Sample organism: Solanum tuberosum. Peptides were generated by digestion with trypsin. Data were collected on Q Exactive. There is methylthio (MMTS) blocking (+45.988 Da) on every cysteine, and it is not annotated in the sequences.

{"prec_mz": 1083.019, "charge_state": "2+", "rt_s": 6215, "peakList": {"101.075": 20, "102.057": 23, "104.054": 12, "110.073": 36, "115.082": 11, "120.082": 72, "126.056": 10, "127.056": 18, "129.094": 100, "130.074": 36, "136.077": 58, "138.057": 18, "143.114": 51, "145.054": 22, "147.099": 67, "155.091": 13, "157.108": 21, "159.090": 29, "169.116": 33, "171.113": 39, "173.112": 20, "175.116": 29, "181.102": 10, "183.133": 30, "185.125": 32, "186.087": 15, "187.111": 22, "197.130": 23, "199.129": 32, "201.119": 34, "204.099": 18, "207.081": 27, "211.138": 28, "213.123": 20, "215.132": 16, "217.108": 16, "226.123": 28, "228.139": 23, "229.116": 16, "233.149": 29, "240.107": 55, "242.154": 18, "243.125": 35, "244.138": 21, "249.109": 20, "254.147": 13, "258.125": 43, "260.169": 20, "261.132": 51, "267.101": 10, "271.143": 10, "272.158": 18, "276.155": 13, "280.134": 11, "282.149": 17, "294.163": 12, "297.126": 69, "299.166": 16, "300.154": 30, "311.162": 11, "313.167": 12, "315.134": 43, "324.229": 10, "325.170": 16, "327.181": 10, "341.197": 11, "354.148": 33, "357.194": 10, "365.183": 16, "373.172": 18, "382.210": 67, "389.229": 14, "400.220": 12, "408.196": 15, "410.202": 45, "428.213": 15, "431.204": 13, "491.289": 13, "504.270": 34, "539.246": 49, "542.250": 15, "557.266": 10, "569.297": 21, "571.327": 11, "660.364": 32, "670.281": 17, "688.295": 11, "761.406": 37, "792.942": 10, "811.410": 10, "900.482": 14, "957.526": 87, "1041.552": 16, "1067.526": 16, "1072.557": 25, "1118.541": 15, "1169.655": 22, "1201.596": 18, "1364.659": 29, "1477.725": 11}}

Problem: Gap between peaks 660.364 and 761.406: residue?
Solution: The interval measures 101.042 and matches threonine (T), residue mass 101.048.

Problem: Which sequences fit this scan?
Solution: EQGIEMLYEDPVTGVDIEK
Reliability: confident

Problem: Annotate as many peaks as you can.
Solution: a1 (102.057) | imm(M) (104.054) | imm(Y) (136.077) | y2 (276.155) | GIE internal (300.154) | b3 (315.134) | TGVD internal (373.172) | a4 (400.220) | MLY internal (408.196) | b4-H2O (410.202) | b4 (428.213) | y4 (504.270) | b5-H2O (539.246) | b5 (557.266) | PVTGVD internal (569.297) | y6 (660.364) | b6-H2O (670.281) | b6 (688.295) | y7 (761.406) | y9 (957.526) | y10 (1072.557) | y11 (1201.596) | y12 (1364.659) | y13 (1477.725)

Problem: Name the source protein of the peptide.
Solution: monodehydroascorbate reductase (NADH) (KY290_035469, A0ABQ7U7V3), residues 132 to 150.